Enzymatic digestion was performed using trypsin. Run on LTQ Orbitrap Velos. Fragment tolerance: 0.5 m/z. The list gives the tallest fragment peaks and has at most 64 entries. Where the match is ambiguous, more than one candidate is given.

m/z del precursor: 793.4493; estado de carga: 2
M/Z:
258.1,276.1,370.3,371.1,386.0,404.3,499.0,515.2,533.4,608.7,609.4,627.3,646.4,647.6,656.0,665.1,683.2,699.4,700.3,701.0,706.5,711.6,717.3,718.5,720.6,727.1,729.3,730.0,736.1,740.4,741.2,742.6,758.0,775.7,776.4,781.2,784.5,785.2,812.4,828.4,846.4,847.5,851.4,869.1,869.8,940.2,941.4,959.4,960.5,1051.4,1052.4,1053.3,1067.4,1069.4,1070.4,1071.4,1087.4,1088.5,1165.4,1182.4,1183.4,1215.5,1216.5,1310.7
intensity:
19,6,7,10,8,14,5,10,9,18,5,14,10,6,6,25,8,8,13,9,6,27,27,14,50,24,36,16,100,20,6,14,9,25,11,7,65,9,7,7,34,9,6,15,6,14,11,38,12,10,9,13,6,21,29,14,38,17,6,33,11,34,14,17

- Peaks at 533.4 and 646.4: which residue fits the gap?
  The gap is 113.0, which matches leucine or isoleucine (L/I), residue mass 113.1.

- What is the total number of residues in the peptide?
  The peptide is 14 residues long.

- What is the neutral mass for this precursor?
  1584.884 Da, found by subtracting 1.00728 from the m/z and multiplying the difference by 2.

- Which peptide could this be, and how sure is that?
  DAALKQLEALEKEK
Reliability: secure, 99%

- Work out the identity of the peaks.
  b3 or y2-H2O at 258.1 | y2 at 276.1 | b4 at 371.1 | y3 at 404.3 | b5 at 499.0 | y4-H2O at 515.2 | y4 at 533.4 | b6-H2O at 609.4 | b6 at 627.3 | y5 at 646.4 | y11^2+ at 665.1 | y6-H2O at 699.4 | y12^2+ or y6-NH3 at 700.3 | y6 at 717.3 | b13^2+ at 720.6 | y13^2+ at 736.1 | b7 at 740.4 | b7 13C at 741.2 | p-H2O^2+ at 784.5 | y7-H2O at 828.4 | y7 at 846.4 | y7 13C at 847.5 | b8-H2O at 851.4 | b9 at 940.2 | y8 at 959.4 | y8 13C at 960.5 | y9 at 1087.4 | y9 13C at 1088.5 | b11-NH3 at 1165.4 | b11 at 1182.4 | b11 13C at 1183.4 | y10 at 1215.5 | y10 13C at 1216.5 | b12 at 1310.7

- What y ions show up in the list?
  y2, y3, y4, y5, y6, y7, y8, y9, y10, y11 and y13.

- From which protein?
  Nuclear mitotic apparatus protein 1 (NUMA1, Q14980), residues 600 to 613.

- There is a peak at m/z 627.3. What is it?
  The ion at m/z 627.3 is b6, corresponding to the first 6 residues (DAALKQ), charge 1+.

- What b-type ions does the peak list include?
  b4, b5, b6, b7, b9, b11, b12 and b13.